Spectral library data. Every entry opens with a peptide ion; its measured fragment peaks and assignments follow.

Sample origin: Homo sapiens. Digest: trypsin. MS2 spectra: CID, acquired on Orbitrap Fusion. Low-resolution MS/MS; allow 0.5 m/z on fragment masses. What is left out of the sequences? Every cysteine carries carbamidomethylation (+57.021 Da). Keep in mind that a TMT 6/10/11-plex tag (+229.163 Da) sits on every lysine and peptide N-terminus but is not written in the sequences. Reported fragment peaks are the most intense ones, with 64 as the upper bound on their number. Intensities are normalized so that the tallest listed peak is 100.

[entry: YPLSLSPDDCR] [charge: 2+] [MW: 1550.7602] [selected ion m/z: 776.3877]
m/z=1159.2, I=100 "y10" / m/z=415.1, I=97 / m/z=1217.4, I=94 "b9" / m/z=335.1, I=86 "y2"
m/z=393.2, I=45 "b1" / m/z=744.3, I=40 / m/z=1102.3, I=36 "b8" / m/z=1160.2, I=33 "y10 iso1"
m/z=890.3, I=28 "b6" / m/z=257.1, I=28 / m/z=1218.6, I=27 / m/z=758.5, I=27
m/z=371.2, I=21 / m/z=285.1, I=20 / m/z=450.2, I=19 "y3" / m/z=749.0, I=19 "y6"
m/z=767.4, I=19 "prec-H2O(2+)" / m/z=416.1, I=19 / m/z=365.2, I=18 "a1" / m/z=662.2, I=17 "y5"
m/z=1086.3, I=16 / m/z=603.4, I=15 / m/z=761.3, I=15 / m/z=230.2, I=15
m/z=803.3, I=14 "b5" / m/z=239.1, I=12 / m/z=755.3, I=12 / m/z=1085.0, I=11
m/z=1395.5, I=11 / m/z=949.2, I=10 "y8" / m/z=1394.6, I=10 / m/z=1103.3, I=10 "b8 iso1"
m/z=690.3, I=9 "b4" / m/z=754.2, I=9 / m/z=719.3, I=9 / m/z=605.1, I=9
m/z=839.4, I=9 / m/z=1396.6, I=8 / m/z=762.4, I=8 / m/z=726.1, I=8
m/z=1397.5, I=8 / m/z=745.7, I=8 / m/z=862.2, I=8 "y7" / m/z=1322.4, I=8
m/z=705.2, I=8 / m/z=336.0, I=7 / m/z=645.1, I=7 "y5-NH3" / m/z=722.6, I=7
m/z=628.2, I=7 / m/z=376.3, I=7 / m/z=740.6, I=7 / m/z=570.3, I=7
m/z=571.2, I=7 / m/z=710.2, I=6 / m/z=704.2, I=6 / m/z=743.0, I=6
m/z=764.4, I=6 / m/z=718.4, I=6 / m/z=912.5, I=6 / m/z=1209.3, I=6
m/z=671.2, I=5 / m/z=1084.1, I=5 / m/z=731.3, I=5 "y6-H2O" / m/z=825.2, I=5
END
Est. probability: 0.99